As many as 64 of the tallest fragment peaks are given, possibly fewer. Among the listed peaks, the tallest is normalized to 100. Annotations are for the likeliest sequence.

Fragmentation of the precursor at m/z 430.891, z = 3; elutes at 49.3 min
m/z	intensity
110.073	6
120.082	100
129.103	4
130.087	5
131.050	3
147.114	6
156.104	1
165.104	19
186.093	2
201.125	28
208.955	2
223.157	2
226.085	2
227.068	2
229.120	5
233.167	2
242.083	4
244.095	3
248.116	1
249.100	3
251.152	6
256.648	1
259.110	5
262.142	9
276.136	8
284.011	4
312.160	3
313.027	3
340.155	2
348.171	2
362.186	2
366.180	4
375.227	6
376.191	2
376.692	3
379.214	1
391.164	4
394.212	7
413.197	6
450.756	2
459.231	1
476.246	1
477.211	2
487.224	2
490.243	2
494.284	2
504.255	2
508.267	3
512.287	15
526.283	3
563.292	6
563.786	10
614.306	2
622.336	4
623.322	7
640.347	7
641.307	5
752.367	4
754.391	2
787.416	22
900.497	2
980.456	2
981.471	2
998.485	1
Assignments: 147.114 (y1 +K), 262.142 (y2 +D), 375.227 (y3 +L), 512.287 (y4 +H), 256.648 (y4++), 640.347 (y5 +Q), 787.416 (y6 +F), 394.212 (y6++), 900.497 (y7 +I), 450.756 (y7++), 508.267 (y8++ +D), 276.136 (b2 +FQ), 391.164 (b3 +D), 129.103 (y1-H2O), 130.087 (y1-NH3), 622.336 (y5-H2O), 623.322 (y5-NH3), 312.160 (y5-NH3++), 563.292 (y9-H2O++), 563.786 (y9-NH3++), 259.110 (b2-NH3), 487.224 (b4-NH3), 201.125 (internal DI-CO), 223.157 (internal HL-CO), 229.120 (internal DI), 244.095 (internal QD), 251.152 (internal HL), 366.180 (internal HLD), 376.191 (internal DIF), 379.214 (internal QHL), 413.197 (internal FQH), 526.283 (internal IFQH), 110.073 (Imm-H), 120.082 (Imm-F)
Candidates, best first:
1) FQDIFQHLDK (secure, 99%)
Modifications: none; Monoisotopic mass: 1289.6404 Da; Share of listed intensity explained: 78%; From protein: Multiple inositol polyphosphate phosphatase 1 (MINPP1, Q9UNW1); Order not shown by the fragments: F1-Q2

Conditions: The specimen is from Homo sapiens. Precursors were fragmented using HCD.